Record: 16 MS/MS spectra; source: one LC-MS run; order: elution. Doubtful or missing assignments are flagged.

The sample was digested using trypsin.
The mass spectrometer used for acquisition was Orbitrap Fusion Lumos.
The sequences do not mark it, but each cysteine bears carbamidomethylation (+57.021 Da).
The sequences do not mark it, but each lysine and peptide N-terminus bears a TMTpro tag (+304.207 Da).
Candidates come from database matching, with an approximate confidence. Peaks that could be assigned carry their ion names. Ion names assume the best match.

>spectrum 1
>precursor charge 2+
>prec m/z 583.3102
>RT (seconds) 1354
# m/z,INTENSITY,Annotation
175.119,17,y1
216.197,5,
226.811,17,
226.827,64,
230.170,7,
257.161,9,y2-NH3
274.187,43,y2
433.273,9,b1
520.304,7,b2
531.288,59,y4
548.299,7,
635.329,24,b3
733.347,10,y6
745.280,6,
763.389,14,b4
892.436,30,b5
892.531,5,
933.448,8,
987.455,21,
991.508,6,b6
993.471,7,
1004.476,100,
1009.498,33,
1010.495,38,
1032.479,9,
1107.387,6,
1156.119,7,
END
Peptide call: QSDQQ(deam)VR
Probability correct: 98%
Chemical formula: C41[13C]7H81N13[15N]2O18 | Precursor error: -0.1 ppm | Protein's organism: Bdellovibrio bacteriovorus

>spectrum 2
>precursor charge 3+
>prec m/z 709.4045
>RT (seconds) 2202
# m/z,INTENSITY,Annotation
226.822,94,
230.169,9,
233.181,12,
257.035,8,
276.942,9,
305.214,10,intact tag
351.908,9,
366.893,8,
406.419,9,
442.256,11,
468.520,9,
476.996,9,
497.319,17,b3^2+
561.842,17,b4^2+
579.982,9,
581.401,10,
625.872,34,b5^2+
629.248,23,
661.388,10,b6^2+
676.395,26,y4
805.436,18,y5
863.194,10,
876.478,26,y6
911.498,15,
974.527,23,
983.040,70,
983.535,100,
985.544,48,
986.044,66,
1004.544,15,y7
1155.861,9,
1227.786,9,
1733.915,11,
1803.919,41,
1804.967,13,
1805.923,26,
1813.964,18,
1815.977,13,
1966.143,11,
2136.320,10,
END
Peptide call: KQQEQAEGN(-nh3)AK
Probability correct: 70%
Runners-up: anything else 30%

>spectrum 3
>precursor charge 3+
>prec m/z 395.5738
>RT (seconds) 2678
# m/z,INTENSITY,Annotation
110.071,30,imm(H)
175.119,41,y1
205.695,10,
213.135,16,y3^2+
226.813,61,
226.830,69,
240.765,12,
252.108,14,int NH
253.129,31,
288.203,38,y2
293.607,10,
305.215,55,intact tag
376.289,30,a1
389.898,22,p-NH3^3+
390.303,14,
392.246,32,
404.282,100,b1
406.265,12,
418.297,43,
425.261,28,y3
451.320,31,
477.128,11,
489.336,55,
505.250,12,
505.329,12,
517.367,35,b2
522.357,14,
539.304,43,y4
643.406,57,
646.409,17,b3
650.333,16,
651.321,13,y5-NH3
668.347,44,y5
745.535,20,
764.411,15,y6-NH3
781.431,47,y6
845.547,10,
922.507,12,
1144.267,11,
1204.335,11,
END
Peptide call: VLQ(deam)NHLR
Probability correct: 99%
Chemical formula: C46[13C]7H90N14[15N]2O14 | Precursor error: -0.2 ppm

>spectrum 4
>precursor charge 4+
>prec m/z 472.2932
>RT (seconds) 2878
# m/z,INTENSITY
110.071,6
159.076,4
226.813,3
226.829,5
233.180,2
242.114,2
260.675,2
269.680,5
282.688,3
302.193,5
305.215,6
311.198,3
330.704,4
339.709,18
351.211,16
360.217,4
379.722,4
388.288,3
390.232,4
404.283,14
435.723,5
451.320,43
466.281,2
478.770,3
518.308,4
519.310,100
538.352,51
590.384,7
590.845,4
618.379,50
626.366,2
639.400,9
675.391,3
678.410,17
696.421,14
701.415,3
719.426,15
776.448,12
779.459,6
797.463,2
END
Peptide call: unassigned

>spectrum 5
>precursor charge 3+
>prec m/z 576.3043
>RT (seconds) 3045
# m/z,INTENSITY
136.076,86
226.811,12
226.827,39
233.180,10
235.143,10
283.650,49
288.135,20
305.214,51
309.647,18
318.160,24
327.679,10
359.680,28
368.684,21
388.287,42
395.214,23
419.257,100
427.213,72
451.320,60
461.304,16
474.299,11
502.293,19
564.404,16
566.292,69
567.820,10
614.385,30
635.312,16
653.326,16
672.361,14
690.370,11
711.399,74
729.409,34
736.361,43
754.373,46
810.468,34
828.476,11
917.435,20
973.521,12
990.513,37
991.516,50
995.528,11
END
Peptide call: no confident match

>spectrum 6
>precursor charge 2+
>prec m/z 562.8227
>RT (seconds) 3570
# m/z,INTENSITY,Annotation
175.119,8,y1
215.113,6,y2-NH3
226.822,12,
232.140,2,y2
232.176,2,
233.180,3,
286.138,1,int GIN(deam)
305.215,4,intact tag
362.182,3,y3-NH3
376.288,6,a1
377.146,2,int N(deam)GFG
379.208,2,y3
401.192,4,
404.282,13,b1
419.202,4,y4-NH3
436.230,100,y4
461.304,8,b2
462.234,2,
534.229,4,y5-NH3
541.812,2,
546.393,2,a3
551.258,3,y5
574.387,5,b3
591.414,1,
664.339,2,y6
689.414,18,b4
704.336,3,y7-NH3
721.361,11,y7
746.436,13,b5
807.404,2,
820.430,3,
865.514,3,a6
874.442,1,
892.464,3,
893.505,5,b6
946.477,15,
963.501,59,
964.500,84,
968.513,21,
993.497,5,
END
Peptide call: VGIN(deam)GFGR
Probability correct: 99%
Chemical formula: C44[13C]7H82N12[15N]2O14 | Precursor error: -0.2 ppm | Protein's organism: Bdellovibrio bacteriovorus

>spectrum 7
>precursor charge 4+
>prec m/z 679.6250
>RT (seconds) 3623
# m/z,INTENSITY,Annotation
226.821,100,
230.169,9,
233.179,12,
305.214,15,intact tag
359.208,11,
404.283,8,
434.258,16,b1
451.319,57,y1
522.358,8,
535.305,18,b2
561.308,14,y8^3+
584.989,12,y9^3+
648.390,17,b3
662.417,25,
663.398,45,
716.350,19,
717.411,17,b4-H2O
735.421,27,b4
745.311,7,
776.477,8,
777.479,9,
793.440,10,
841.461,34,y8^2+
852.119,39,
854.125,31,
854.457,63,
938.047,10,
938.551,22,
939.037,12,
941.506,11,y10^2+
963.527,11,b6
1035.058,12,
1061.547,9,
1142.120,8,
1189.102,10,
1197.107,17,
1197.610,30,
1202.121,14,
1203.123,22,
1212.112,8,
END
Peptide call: ETISVEAPYDYTHKK and a sodium ion in place of a proton (+21.982 Da), position not fixed by the fragments
Probability correct: 90%
Protein's organism: Bdellovibrio bacteriovorus

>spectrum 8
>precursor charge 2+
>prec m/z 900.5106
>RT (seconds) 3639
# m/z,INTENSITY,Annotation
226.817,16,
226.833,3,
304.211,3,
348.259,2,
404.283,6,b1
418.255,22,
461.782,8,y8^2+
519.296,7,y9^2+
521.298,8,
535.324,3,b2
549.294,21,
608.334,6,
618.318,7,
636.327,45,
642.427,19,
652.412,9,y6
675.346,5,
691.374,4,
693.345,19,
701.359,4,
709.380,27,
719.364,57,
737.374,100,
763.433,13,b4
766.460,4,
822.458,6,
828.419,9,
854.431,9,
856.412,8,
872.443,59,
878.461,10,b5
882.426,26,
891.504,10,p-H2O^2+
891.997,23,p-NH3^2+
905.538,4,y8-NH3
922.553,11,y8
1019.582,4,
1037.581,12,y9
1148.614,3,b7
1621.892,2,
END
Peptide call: VMIDN(deam)NRPPAVLR
Probability correct: 65%
Runners-up: anything else 35%

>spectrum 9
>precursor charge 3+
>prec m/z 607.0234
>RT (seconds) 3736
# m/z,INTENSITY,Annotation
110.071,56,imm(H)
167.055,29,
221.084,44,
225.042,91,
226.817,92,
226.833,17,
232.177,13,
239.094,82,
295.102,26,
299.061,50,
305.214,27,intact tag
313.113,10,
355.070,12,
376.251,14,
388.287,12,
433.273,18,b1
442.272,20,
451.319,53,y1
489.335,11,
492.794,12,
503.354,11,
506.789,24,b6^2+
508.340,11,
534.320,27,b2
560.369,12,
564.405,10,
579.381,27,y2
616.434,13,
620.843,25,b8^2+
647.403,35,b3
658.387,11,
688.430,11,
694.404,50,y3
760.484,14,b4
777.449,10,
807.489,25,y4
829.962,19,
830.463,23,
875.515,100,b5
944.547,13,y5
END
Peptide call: QTLIDHLN(deam)QK
Probability correct: 98%
Chemical formula: C68[13C]14H137N17[15N]4O24 | Precursor error: -0.7 ppm

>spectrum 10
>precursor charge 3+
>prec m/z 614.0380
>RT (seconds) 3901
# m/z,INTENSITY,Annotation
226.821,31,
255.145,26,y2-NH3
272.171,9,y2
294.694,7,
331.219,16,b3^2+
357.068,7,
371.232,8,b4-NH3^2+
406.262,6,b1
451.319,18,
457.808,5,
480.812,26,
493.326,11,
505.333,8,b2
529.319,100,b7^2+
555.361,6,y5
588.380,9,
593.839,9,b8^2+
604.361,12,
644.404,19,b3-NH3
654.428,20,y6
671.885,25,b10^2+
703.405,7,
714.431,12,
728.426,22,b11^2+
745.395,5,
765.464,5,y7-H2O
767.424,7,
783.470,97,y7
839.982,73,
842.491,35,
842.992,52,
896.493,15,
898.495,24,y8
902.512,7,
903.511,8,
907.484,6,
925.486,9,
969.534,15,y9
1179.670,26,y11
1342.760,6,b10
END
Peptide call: TVRPIAN(deam)EVGILPR
Probability correct: 85%
Runners-up: TVRPIAN(deam)EVGLLPR 10%
Chemical formula: C76[13C]7H143N21[15N]2O23 | Precursor error: +1.0 ppm | Protein's organism: Bdellovibrio bacteriovorus

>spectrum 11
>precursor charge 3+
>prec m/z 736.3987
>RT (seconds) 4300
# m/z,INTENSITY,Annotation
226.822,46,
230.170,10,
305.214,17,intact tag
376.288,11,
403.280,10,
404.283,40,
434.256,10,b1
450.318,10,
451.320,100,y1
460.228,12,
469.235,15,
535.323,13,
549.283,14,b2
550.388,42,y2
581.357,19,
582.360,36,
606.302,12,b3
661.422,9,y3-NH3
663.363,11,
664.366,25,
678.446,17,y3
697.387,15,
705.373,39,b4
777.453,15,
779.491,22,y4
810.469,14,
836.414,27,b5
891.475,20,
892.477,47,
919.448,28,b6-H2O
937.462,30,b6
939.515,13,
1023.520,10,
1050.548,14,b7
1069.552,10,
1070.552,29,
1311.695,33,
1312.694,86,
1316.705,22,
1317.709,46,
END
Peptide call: EN(deam)GVMTLQSYTQVK
Probability correct: 99%
Chemical formula: C84[13C]14H161N19[15N]4O31S | Precursor error: -2.6 ppm

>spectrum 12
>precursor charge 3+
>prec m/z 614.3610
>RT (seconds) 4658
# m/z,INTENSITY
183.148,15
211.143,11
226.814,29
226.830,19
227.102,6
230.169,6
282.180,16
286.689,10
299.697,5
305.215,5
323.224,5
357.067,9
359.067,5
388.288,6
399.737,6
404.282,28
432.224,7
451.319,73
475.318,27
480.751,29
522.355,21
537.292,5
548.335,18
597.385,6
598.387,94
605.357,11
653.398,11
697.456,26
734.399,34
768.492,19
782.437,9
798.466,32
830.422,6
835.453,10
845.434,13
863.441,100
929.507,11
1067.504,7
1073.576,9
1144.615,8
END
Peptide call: unknown

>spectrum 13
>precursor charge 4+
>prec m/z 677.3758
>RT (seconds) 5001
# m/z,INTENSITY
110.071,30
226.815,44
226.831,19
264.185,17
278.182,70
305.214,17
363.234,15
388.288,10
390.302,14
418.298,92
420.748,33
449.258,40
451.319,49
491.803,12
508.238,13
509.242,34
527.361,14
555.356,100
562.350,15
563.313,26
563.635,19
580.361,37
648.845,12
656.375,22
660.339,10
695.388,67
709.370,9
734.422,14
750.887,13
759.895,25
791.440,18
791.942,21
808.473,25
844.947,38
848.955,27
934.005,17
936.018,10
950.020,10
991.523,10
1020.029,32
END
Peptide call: no peptide assigned

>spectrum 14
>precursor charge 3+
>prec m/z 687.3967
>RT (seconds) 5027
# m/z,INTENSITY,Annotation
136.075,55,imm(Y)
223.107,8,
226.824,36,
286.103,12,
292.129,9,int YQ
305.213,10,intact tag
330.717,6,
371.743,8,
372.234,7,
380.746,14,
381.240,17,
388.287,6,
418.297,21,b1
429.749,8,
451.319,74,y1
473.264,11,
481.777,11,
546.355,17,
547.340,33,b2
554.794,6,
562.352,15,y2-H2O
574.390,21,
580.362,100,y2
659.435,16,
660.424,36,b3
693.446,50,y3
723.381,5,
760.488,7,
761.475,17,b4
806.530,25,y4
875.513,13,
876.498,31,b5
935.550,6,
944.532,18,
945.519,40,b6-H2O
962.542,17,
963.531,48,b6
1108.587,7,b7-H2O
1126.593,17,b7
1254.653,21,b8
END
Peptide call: LQ(deam)LTDSYQLLEK
Probability correct: 95%
Chemical formula: C81[13C]14H156N16[15N]4O29 | Precursor error: -0.8 ppm

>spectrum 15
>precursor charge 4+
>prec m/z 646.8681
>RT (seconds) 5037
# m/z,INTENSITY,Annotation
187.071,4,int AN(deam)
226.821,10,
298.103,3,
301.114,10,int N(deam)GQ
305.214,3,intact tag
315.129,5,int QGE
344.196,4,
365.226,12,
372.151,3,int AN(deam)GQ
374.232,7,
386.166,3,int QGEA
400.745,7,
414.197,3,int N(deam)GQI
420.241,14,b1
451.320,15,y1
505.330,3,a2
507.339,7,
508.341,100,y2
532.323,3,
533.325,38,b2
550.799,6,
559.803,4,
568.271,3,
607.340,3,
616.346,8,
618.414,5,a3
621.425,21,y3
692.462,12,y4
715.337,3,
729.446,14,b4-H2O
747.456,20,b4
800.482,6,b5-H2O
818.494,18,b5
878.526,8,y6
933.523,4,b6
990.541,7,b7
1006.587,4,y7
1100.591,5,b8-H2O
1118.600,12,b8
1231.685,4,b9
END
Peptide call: DLLTAN(deam)GQIFTVQGEAIGK
Probability correct: 98%
Chemical formula: C103[13C]14H192N24[15N]4O36 | Precursor error: +1.1 ppm | Protein's organism: Bdellovibrio bacteriovorus

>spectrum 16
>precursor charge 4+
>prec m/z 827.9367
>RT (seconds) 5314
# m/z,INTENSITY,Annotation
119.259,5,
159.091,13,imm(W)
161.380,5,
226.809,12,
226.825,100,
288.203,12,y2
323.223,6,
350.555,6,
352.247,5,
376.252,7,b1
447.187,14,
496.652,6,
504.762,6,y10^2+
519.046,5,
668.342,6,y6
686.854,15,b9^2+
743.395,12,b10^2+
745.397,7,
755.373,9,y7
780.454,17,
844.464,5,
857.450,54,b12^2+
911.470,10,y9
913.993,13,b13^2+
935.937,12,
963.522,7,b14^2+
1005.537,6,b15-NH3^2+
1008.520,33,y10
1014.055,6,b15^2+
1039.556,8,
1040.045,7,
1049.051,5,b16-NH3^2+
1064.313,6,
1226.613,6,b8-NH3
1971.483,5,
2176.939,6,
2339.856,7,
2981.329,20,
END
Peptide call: ALPDEERQEIIDIVTSWPGVSGAHDLR picked at isotope +1
Probability correct: 90%
Chemical formula: C139[13C]7H232N38[15N]2O47